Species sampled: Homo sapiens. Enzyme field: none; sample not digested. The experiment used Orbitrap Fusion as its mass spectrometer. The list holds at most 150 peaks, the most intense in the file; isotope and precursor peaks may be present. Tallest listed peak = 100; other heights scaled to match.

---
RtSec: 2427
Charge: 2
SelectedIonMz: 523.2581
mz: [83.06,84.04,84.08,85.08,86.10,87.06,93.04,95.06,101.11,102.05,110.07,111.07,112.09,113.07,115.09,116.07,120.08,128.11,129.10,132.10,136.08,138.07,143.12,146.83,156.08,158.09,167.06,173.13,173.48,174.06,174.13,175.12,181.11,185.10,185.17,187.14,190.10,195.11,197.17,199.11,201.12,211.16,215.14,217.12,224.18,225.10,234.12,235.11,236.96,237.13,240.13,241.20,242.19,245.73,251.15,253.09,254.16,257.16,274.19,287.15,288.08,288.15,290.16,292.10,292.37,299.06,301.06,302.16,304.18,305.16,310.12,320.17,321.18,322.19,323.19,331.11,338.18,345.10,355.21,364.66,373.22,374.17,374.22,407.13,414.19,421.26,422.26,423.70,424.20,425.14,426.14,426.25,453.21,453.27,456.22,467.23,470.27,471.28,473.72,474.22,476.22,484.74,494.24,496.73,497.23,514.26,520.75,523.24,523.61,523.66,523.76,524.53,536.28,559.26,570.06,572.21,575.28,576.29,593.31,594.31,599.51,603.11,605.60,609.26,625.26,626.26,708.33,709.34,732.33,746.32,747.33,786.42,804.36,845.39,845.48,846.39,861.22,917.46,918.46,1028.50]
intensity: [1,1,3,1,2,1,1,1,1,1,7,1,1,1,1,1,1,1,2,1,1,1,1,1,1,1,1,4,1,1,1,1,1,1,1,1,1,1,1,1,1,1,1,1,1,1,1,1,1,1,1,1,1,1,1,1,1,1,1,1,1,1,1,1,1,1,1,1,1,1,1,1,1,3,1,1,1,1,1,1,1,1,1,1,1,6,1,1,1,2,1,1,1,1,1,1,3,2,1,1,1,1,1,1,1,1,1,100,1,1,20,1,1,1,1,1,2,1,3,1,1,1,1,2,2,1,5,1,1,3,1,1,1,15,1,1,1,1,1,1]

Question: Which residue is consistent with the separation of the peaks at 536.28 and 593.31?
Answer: Here the gap is 57.03, a match for glycine (G) with its residue mass of 57.02.

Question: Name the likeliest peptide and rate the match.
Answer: SIHDGDFRV
ID confidence: 99%

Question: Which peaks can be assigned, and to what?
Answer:
y2	274.19
y3	421.26
y4	536.28
y5	593.31
y6	708.33
y7	845.39
b2	201.12
b3	338.18
b4	453.21
b6	625.26
y2-NH3	257.16
y7-H2O 2+	414.19
b3-H2O	320.17
a2	173.13
precursor-H2O 2+	514.26
int. HD-CO	225.10
int. IH	251.15
int. HD	253.09
int. DGD	288.08
int. FR	304.18
int. HDG	310.12
int. HDGD	425.14
int. GDFR	476.22
imm L/I	86.10
imm H	110.07
imm R-NH3	112.09
imm F	120.08
a2 13C	174.13
b3-H2O 13C	321.18
y3 13C	422.26
int. HDGD 13C	426.14
y5 13C	594.31
b6 13C	626.26
y6 13C	709.34
y7 13C	846.39